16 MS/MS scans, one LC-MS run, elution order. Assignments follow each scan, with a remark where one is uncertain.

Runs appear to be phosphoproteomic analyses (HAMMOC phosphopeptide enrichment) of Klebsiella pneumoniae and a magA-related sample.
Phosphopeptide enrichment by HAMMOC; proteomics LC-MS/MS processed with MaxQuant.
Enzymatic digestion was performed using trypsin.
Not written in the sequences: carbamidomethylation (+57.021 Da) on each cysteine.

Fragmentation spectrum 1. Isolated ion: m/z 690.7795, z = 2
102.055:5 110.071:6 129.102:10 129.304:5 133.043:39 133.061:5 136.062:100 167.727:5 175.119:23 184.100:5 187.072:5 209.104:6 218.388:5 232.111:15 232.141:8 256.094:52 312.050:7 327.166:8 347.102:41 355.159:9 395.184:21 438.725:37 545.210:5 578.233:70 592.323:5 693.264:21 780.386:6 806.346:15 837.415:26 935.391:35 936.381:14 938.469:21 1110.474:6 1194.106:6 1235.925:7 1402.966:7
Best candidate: ADCVEIDGCEGR
Conf.: 0.99
Alternatives: none
Order not shown by the fragments: A1-D2, G8-E10
Explained peaks: 175.119 = y1, 232.141 = y2, 578.233 = y5, 693.264 = y6, 806.346 = y7, 935.391 = y8, 187.072 = b2, 347.102 = b3, 102.055 = imm E, 133.043 = imm C(cam)

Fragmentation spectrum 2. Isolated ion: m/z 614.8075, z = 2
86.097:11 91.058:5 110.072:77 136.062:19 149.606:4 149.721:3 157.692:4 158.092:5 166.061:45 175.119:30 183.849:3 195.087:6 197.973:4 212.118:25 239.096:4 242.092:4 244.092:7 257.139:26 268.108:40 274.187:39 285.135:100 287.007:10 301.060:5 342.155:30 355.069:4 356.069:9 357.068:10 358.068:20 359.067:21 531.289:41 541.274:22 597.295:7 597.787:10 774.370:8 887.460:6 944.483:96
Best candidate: FHGLQDQEVR
Conf.: 0.99
Alternatives: none
Order not shown by the fragments: Q5-D6, Q7-E8
Explained peaks: 175.119 = y1, 274.187 = y2, 531.289 = y4, 774.370 = y6, 887.460 = y7, 944.483 = y8, 541.274 = y9++, 285.135 = b2, 342.155 = b3, 158.092 = y1-NH3, 257.139 = a2, 195.087 = internal HG, 244.092 = internal QD, 86.097 = imm L/I, 110.072 = imm H

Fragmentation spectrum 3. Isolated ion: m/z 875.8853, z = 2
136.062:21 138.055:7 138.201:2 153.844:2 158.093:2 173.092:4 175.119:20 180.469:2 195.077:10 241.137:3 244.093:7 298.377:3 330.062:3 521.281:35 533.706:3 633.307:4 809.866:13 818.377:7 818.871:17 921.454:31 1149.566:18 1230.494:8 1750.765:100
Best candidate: DQNEDIDREDFAQR
Conf.: 0.90
Alternatives: none
Order not shown by the fragments: N3-D5, I6-D7, R8-D10, F11-Q13
Explained peaks: 175.119 = y1, 521.281 = y4, 921.454 = y7, 1149.566 = y9, 818.377 = y13++, 244.093 = b2, 1230.494 = b10, 158.093 = y1-NH3, 809.866 = y13-NH3++, 1750.765 = precursor

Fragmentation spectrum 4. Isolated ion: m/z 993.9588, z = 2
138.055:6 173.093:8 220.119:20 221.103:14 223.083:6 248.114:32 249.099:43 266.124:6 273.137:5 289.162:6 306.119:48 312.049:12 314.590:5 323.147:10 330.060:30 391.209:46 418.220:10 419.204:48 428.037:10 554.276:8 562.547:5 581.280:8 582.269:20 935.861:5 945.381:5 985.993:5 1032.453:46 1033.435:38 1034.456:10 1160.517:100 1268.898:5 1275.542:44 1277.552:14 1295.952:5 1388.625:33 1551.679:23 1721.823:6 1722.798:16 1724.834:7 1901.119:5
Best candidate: QHGLYIDGAPCAAQSENR
Conf.: 0.90
Alternatives: none
Order not shown by the fragments: Q1-H2, G8-A9, P10-E16, N17-R18
Explained peaks: 289.162 = y2, 1032.453 = y9, 1160.517 = y11, 1275.542 = y12, 1388.625 = y13, 1551.679 = y14, 266.124 = b2, 323.147 = b3, 248.114 = b2-H2O, 249.099 = b2-NH3, 306.119 = b3-NH3, 418.220 = b4-H2O, 419.204 = b4-NH3, 581.280 = b5-H2O, 582.269 = b5-NH3

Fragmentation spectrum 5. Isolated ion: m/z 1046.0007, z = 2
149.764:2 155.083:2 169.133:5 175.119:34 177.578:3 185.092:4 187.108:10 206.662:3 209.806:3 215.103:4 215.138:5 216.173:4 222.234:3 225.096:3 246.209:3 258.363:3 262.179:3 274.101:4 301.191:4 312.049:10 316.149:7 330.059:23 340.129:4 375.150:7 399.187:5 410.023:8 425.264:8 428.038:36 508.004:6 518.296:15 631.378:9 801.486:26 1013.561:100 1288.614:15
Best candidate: DVTTGDTLCDPDAVITLER
Conf.: 0.90
Alternatives: none
Order not shown by the fragments: D1-V2, T4-L8, C9-D10, P11-D12, A13-V14, T16-E18
Explained peaks: 175.119 = y1, 518.296 = y4, 631.378 = y5, 801.486 = y7, 1013.561 = y9, 1288.614 = y11, 215.103 = b2, 316.149 = b3, 399.187 = b4-H2O, 187.108 = a2, 215.138 = internal TL, 375.150 = internal TTGD

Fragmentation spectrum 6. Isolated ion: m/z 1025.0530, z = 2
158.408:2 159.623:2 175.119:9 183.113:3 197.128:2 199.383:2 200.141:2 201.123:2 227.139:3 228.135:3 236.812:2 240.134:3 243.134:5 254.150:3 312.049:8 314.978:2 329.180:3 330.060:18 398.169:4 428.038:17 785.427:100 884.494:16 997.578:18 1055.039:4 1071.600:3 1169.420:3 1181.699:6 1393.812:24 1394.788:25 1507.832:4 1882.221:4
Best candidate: LEEGINPDALLVPQQGVTR
Conf.: 0.90
Alternatives: none
Order not shown by the fragments: L1-E2, E3-I5, N6-D8, A9-L10, P13-T18
Explained peaks: 175.119 = y1, 785.427 = y7, 884.494 = y8, 997.578 = y9, 1181.699 = y11, 1507.832 = y14, 243.134 = b2, 183.113 = internal VT-H2O, 197.128 = internal VP, 200.141 = internal IN-CO, 201.123 = internal VT, 228.135 = internal IN, 398.169 = internal NPDA

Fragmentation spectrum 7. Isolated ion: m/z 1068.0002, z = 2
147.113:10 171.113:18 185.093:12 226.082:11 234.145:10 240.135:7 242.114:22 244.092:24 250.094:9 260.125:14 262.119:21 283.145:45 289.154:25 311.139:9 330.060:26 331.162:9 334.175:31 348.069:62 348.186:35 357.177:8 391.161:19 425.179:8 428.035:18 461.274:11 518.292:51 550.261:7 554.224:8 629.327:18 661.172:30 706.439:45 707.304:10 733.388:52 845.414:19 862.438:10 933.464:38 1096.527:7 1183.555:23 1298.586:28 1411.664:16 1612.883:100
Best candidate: VAYFNELDSYAESQGLNSK
Conf.: 0.99
Alternatives: none
Order not shown by the fragments: V1-A2, F4-E6, S13-Q14
Explained peaks: 147.113 = y1, 234.145 = y2, 348.186 = y3, 461.274 = y4, 518.292 = y5, 733.388 = y7, 862.438 = y8, 933.464 = y9, 1096.527 = y10, 1183.555 = y11, 1298.586 = y12, 1411.664 = y13, 171.113 = b2, 334.175 = b3, 331.162 = y3-NH3, 629.327 = y6-NH3, 845.414 = y8-NH3, 707.304 = b6-NH3, 226.082 = internal NE-H2O, 244.092 = internal NE, 262.119 = internal FN, 283.145 = internal YF-CO, 311.139 = internal YF, 357.177 = internal NEL, 391.161 = internal FNE, 425.179 = internal YFN, 554.224 = internal YFNE

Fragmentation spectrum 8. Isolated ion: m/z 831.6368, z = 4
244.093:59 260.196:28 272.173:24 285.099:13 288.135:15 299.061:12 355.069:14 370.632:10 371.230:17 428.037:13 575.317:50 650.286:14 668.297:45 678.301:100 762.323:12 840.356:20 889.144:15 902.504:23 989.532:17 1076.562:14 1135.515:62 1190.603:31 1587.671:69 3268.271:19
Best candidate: HM[Oxidation]VFHPNQQYGYCVNELNSSIDVWELK
Conf.: 0.90
Alternatives: none
Order not shown by the fragments: H1-M2, V3-H5, P6-Q9, Y10-G11, Y12-L17, I21-V23, W24-E25, L26-K27
Explained peaks: 260.196 = y2, 575.317 = y4, 902.504 = y7, 989.532 = y8, 1076.562 = y9, 1190.603 = y10, 285.099 = b2, 668.297 = b5, 1135.515 = b9, 678.301 = b11++, 371.230 = y3-H2O, 650.286 = b5-H2O, 244.093 = internal NE

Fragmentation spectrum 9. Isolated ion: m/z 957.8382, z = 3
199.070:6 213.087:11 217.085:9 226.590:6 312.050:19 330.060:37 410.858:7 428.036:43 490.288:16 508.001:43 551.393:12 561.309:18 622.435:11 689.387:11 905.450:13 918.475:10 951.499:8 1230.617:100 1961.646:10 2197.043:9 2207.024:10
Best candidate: YGLNIKPVILAADGSEPDLSEQALTEK
Conf.: 0.60
Alternatives: none
Explained peaks: 490.288 = y4, 905.450 = y8, 1230.617 = y11, 561.309 = b5, 689.387 = b6, 918.475 = b18-H2O++, 213.087 = internal PD

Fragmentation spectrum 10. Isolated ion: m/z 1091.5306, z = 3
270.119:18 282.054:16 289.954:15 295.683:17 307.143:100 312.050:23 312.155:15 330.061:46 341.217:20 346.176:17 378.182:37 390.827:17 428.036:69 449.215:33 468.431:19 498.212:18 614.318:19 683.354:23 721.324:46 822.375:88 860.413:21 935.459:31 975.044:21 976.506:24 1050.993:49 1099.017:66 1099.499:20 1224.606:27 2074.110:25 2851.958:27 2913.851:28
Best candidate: SADVQLVTYVPPPSETNYSAAFLTGSQAACK
Conf.: 0.90
Alternatives: none
Order not shown by the fragments: S1-L6, V7-V10, P11-S19, A20-F22, G25-Q27, C30-K31
Explained peaks: 307.143 = y2, 378.182 = y3, 449.215 = y4, 721.324 = y7, 822.375 = y8, 935.459 = y9, 1224.606 = y12, 1099.017 = y21++, 614.318 = b6, 341.217 = internal VQL

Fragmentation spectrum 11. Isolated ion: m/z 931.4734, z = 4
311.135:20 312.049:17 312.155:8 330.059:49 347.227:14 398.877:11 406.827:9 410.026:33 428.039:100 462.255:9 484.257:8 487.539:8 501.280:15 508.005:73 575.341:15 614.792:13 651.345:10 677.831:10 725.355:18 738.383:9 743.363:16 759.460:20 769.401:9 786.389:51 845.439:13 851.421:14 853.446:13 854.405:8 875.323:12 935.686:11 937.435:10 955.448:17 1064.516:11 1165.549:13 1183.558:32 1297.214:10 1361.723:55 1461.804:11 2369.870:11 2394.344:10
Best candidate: ESLEQRPDVEQAEVTLTEAHVTGSASAQALIDTVK
Conf.: 0.60
Alternatives: none
Explained peaks: 347.227 = y3, 462.255 = y4, 575.341 = y5, 759.460 = y7, 1361.723 = y14, 743.363 = b6, 955.448 = b8, 1183.558 = b10, 312.155 = b3-H2O, 725.355 = b6-H2O, 937.435 = b8-H2O, 1165.549 = b10-H2O

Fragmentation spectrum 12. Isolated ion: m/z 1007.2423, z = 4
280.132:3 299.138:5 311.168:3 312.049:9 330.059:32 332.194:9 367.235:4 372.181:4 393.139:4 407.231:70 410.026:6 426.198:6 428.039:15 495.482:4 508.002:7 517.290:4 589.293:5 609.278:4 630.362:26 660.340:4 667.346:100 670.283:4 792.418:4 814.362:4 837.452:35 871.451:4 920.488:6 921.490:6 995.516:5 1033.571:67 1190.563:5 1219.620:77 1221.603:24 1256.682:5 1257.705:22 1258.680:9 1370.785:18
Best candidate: VLYSQTYYSIGGGFIVDEEHFGQTTEAPVAVPYPYK
Conf.: 0.60
Alternatives: none
Explained peaks: 407.231 = y3, 667.346 = y5, 837.452 = y7, 1033.571 = y9, 517.290 = y9++, 367.235 = internal PVAV
Probably mixed in: LLYECNPMAFLAEQAGGK [z=2] - 332.194 = y4, 589.293 = y6, 920.488 = y9, 1219.620 = y12

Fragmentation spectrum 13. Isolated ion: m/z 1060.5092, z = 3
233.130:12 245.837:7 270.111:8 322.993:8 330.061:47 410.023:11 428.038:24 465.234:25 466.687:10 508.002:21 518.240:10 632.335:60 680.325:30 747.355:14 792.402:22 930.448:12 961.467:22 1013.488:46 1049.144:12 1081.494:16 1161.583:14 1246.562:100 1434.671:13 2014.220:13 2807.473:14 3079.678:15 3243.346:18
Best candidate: RGTSVFSGHMGELVASELCTVVDDGTIADR
Conf.: 0.90
Alternatives: none
Order not shown by the fragments: R1-G8, M10-E12, V14-E17, L18-C19, T20-V21, V22-D23, G25-R30
Explained peaks: 632.335 = y6, 747.355 = y7, 961.467 = y9, 1161.583 = y11, 1434.671 = y13, 792.402 = b8, 465.234 = b9++, 1246.562 = b12, 680.325 = b13++

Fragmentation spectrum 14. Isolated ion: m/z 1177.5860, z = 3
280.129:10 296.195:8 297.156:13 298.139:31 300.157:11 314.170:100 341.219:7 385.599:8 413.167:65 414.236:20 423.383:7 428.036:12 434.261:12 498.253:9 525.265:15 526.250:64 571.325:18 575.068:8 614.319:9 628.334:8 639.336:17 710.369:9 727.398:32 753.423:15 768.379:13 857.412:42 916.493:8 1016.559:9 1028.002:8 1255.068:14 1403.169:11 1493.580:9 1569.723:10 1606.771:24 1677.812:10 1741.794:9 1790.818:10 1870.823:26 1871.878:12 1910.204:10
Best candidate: LAEVSNLPVVPAEDLIEATSDCGAYVM[Oxidation]VHSSLK
Conf.: 0.90
Alternatives: none
Order not shown by the fragments: L1-E3, V4-N6, P8-V10, P11-I16, A18-T19, S20-Y25, V26-V28, S30-K33
Explained peaks: 434.261 = y4, 571.325 = y5, 916.493 = y8, 1569.723 = y14, 1741.794 = y16, 1870.823 = y17, 1255.068 = y23++, 314.170 = b3, 614.319 = b6, 727.398 = b7, 753.423 = y7-CH4SO, 710.369 = b7-NH3, 280.129 = internal PAE-H2O, 296.195 = internal PVV, 298.139 = internal PAE, 300.157 = internal AEV, 413.167 = internal PAED, 414.236 = internal VSNL, 526.250 = internal PAEDL, 639.336 = internal PAEDLI

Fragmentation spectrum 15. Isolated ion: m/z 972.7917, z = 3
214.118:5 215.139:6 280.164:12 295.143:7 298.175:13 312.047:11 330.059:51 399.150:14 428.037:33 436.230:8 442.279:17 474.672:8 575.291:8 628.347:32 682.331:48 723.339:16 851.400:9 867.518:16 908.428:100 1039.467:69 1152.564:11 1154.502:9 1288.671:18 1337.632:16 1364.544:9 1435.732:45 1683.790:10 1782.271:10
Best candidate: NHAIVM[Oxidation]PDADLDATVNAIMGGAFGSAGER
Conf.: 0.90
Alternatives: none
Order not shown by the fragments: N1-I4, V5-M6, P7-V15, N16-A17, G21-A22, F23-R29
Explained peaks: 723.339 = y7, 851.400 = y9, 908.428 = y10, 1039.467 = y11, 1152.564 = y12, 1337.632 = y14, 436.230 = b4, 682.331 = b6, 214.118 = internal VN, 399.150 = internal PDAD

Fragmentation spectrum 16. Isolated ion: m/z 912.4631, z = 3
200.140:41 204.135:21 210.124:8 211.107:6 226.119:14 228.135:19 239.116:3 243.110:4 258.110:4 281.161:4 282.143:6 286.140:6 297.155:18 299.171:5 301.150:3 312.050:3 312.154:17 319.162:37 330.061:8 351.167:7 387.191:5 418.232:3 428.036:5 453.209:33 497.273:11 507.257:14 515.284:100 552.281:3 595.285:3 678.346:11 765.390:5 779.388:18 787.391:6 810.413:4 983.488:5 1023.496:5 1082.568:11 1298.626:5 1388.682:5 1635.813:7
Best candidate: QVANGVVDAFVHTVEQYVTYPVDGK
Conf.: 0.90
Alternatives: none
Order not shown by the fragments: Q1-V2, N4-V11, H12-V14, E15-V18, G24-K25
Explained peaks: 204.135 = y2, 319.162 = y3, 418.232 = y4, 515.284 = y5, 678.346 = y6, 779.388 = y7, 1298.626 = y11, 1635.813 = y14, 228.135 = b2, 299.171 = b3, 301.150 = y3-H2O, 497.273 = y5-H2O, 210.124 = b2-H2O, 211.107 = b2-NH3, 281.161 = b3-H2O, 282.143 = b3-NH3, 453.209 = b5-NH3, 552.281 = b6-NH3, 765.390 = b8-H2O, 983.488 = b10-H2O, 1082.568 = b11-H2O, 200.140 = a2, 239.116 = internal HT, 243.110 = internal ANG, 258.110 = internal EQ, 286.140 = internal VDA, 312.154 = internal PVD